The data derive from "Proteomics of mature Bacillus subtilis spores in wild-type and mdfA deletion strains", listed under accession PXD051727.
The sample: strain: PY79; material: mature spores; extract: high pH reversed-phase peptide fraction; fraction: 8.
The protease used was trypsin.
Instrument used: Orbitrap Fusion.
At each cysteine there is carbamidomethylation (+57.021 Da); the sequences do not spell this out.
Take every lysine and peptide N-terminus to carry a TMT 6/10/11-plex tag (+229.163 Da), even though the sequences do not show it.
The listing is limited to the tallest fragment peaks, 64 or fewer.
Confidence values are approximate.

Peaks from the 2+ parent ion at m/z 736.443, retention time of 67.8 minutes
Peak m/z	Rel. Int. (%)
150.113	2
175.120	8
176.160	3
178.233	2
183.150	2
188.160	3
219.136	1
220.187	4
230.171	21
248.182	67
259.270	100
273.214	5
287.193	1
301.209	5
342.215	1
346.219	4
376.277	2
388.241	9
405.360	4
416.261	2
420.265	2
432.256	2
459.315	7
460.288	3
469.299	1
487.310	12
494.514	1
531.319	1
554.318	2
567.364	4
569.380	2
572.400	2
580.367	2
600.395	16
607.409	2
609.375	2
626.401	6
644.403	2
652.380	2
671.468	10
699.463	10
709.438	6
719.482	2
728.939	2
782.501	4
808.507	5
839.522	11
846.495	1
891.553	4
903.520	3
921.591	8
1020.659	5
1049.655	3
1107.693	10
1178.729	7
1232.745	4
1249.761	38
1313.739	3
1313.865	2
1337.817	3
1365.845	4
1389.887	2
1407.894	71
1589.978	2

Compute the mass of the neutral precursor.
Evaluating 2 × (m/z − 1.00728) gives 1470.871 Da.

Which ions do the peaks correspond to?
175.120 → y1 +R
569.380 → y5
626.401 → y6 +G
301.209 → b1 +A
388.241 → b2 +S
487.310 → b3 +V
600.395 → b4 +L
699.463 → b5 +V
846.495 → b6 +M[Oxidation]
903.520 → b7 +G
342.215 → y3-NH3
609.375 → y6-NH3
709.438 → y7-CH4SO
808.507 → y8-CH4SO
921.591 → y9-CH4SO
1020.659 → y10-CH4SO
1107.693 → y11-CH4SO
469.299 → b3-H2O
782.501 → b6-CH4SO
839.522 → b7-CH4SO
1049.655 → b9-CH4SO
273.214 → a1
459.315 → a3
572.400 → a4
671.468 → a5
230.171 → whole tag

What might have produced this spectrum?
ASVLVM[Oxidation]GPLLAR
Assignment confidence: 0.99

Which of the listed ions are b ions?
b1, b2, b3, b4, b5, b6 and b7.

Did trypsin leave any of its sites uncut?
No site was missed.

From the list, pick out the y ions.
y1, y5 and y6.